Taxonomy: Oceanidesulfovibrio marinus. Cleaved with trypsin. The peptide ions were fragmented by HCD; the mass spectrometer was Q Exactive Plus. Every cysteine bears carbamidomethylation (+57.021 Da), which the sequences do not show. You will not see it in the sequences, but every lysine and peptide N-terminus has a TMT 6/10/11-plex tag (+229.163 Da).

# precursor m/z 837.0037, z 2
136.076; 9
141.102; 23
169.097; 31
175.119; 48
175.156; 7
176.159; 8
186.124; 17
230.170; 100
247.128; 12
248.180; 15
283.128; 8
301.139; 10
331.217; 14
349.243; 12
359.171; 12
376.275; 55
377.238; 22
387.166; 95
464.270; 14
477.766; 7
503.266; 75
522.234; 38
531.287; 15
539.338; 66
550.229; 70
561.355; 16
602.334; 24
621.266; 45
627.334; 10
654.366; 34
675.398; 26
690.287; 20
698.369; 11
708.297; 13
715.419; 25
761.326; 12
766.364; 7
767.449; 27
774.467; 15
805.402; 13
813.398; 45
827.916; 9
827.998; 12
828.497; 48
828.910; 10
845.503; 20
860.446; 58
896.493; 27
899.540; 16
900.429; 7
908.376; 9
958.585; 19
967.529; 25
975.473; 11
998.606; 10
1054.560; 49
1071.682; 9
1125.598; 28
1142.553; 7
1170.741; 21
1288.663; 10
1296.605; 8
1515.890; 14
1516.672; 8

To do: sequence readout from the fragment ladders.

Precursor m/z 837.0037, charge 2+, neutral mass 1671.993 Da.

Beginning at water plus a proton (19.018), read the y ions from the C-terminus:
y1 376.275: +357.257 = K(+229.16)
y3 561.355: +185.080 = maybe A + N, or G + Q; order not shown
y4 675.398: +114.043 = N
y5 774.467: +99.069 = V
y6 845.503: +71.036 = A
y7 958.585: +113.082 = L/I
y9 1170.741: +212.156 = maybe L/I + V; order not shown
MH+ - last y ion: 502.26 = maybe C(+57.02) + L/I, or S + W, after taking off the terminal +229.16; order not shown

b series read N-terminus first; origin at a proton (1.007):
b1 331.217: +330.210 = T with the terminal +229.16
b3 503.266: +172.049 = maybe D + G; order not shown
b4 602.334: +99.068 = V
b5 715.419: +113.085 = L/I
b6 828.497: +113.078 = L/I
b7 899.540: +71.043 = A
b8 998.606: +99.066 = V

These steps get as far as T<172.049>VLLAVN<185.080>K, leaving the gaps open. L is written for L/I.

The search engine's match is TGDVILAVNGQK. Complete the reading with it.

172.049 = GD (calculated 172.048)
185.080 = GQ (calculated 185.080)
Calculated mass 1671.993 Da; observed 1671.993 Da.

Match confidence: 99%
Marked peaks: {"230.170": "cleaved tag", "331.217": "b(1)", "376.275": "y(1)", "503.266": "b(3)", "561.355": "y(3)", "602.334": "b(4)", "675.398": "y(4)", "715.419": "b(5)", "774.467": "y(5)", "827.998": "p-18^2", "828.497": "b(6)", "845.503": "y(6)", "899.540": "b(7)", "958.585": "y(7)", "998.606": "b(8)", "1170.741": "y(9)"}